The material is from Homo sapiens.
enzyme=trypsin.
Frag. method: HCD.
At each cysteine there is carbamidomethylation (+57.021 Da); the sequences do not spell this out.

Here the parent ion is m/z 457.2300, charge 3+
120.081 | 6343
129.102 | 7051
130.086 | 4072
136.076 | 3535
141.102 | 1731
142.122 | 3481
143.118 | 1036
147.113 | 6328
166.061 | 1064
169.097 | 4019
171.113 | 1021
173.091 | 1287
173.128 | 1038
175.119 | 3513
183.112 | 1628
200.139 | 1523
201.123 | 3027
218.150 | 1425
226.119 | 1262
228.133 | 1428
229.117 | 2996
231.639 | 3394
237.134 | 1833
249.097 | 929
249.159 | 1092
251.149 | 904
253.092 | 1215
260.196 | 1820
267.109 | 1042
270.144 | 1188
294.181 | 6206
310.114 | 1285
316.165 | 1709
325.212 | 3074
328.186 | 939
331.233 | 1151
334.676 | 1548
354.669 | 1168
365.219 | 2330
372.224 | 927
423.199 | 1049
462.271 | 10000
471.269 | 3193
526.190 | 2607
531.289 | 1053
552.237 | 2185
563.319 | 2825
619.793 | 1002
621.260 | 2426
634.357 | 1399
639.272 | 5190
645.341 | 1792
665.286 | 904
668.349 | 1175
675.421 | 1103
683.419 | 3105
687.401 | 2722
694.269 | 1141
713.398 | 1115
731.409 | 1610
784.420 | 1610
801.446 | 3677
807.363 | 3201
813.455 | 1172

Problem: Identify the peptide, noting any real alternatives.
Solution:
1. LGDHQ[Deamidated]SPATPAFK - almost certain, 99%

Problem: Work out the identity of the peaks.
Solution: immonium F = 120.081, y1-H2O = 129.102, y1-NH3 = 130.086, int(PA-CO) = 141.102, a2 = 143.118, y1 = 147.113, int(PA) = 169.097, b2 = 171.113, int(AT) = 173.091, y3(2+) = 183.112, y4(2+) = 231.639, int(DH) = 253.092, int(HQ[Deamidated]) = 267.109, int(PAT) = 270.144, y2 = 294.181, int(GDH) = 310.114, int(PAF) = 316.165, y3 = 365.219, b4 = 423.199, y4 = 462.271, b5 = 552.237, y5 = 563.319, y12-H2O(2+) = 619.793, b6-H2O = 621.260, y6 = 634.357, b6 = 639.272, y7-H2O = 713.398, y7 = 731.409, b8 = 807.363

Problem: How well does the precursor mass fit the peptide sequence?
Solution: A theoretical m/z of 457.2297 puts the error at +0.6 ppm.

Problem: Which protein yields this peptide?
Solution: Gem-associated protein 5 (GEMIN5, Q8TEQ6), residues 1262 to 1274.